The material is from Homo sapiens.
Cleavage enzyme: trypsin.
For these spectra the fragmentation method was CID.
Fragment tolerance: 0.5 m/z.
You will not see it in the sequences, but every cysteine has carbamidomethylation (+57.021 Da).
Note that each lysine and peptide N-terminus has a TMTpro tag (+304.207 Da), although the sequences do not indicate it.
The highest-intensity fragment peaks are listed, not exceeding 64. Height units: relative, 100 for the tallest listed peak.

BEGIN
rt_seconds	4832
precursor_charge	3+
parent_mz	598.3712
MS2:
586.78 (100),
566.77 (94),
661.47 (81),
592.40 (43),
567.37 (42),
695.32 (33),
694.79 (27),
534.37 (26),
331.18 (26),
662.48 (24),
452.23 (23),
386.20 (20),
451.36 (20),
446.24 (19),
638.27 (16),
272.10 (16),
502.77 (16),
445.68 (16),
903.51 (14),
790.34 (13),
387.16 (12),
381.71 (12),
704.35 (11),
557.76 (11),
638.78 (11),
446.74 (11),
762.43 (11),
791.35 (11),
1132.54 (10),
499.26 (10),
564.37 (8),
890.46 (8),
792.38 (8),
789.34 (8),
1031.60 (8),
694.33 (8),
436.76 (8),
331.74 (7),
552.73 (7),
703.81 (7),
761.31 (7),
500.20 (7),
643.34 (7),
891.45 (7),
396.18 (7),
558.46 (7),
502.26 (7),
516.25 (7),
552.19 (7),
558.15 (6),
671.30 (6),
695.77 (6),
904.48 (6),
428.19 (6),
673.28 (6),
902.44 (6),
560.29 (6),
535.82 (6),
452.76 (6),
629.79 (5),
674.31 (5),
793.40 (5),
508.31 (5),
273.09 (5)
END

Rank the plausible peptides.
LTAEAIQTPLK (99%)

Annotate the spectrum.
331.18 [y3++], 381.71 [y4++], 446.24 [y5++], 451.36 [y1], 452.23 [b6++], 502.77 [y6++], 516.25 [b7++], 564.37 [y2], 566.77 [b8++], 592.40 [precursor-H2O+++], 638.27 [y9++], 661.47 [y3], 662.48 [y3 M+1], 762.43 [y4], 790.34 [b5], 890.46 [y5], 903.51 [b6], 904.48 [b6 M+1], 1031.60 [b7], 1132.54 [b8]

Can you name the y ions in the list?
y1, y2, y3, y4, y5, y6 and y9.

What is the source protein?
Borealin (CDCA8, Q53HL2), residues 99 to 109.

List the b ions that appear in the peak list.
b5, b6, b7 and b8.

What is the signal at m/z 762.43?
The ion y4 gives the peak at m/z 762.43; it corresponds to the last 4 residues (TPLK), charge 1+.